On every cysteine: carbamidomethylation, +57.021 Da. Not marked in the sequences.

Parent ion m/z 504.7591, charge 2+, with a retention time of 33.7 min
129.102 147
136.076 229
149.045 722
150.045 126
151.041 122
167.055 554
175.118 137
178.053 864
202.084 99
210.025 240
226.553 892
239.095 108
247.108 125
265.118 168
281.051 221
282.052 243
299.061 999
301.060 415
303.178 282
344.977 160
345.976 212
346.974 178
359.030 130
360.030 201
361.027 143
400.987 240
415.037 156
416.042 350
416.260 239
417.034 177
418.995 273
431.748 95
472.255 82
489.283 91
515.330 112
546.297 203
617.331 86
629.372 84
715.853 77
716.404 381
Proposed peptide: EYSNVLGAR, 99%
Calculated mass: 1007.5036 Da | Explained intensity: 16% | Cleavages seen: 6 of 8 | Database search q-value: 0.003 | Observed mass: 1007.504 Da | Order not fixed by the main ion series: E1-Y2, G7-A8
Peak labels: 136.076: imm Y; 175.118: y1+; 265.118: a2+; 303.178: y3+; 416.260: y4+; 515.330: y5+; 629.372: y6+; 716.404: y7+

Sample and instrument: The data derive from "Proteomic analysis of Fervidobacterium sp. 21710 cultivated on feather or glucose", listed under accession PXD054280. Proteolysis was carried out with trypsin. Note that the instrument was Orbitrap Exploris 480.